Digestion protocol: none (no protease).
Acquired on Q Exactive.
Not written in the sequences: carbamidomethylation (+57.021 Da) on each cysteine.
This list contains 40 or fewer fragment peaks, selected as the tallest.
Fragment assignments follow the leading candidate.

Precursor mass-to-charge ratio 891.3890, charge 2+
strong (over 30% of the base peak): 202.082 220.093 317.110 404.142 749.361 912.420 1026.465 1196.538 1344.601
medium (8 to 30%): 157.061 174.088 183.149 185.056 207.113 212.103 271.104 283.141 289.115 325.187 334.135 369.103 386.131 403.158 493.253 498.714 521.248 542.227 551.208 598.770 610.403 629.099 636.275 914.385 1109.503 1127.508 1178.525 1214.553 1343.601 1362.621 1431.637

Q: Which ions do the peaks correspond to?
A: 183.149 a2, 202.082 y2-18, 212.103 internal-PN, 220.093 y2, 271.104 internal-SNS-18, 283.141 internal-PNA, 289.115 internal-SNS, 317.110 y3-17, 325.187 b3, 334.135 y3, 403.158 y4-18, 404.142 y4-17, 521.248 internal-PNATH, 551.208 y5-17, 598.770 b11-18^2, 636.275 internal-PNATHD, 749.361 b7, 912.420 b8, 1026.465 b9, 1109.503 b10-18, 1127.508 b10, 1196.538 b11-18, 1214.553 b11, 1343.601 b12-18

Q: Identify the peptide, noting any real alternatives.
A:
- LPNATHDYNTSFSNSN - 0.99

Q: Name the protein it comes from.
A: Semaphorin-6D (Sema6d, Q76KF0, Mus musculus), residues 830 to 845.

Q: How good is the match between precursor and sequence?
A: Since the calculated m/z is 891.3899, the error works out to -1.0 ppm.

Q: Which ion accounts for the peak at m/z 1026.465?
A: m/z 1026.465 corresponds to b9, i.e. the first 9 residues (LPNATHDYN), charge 1+.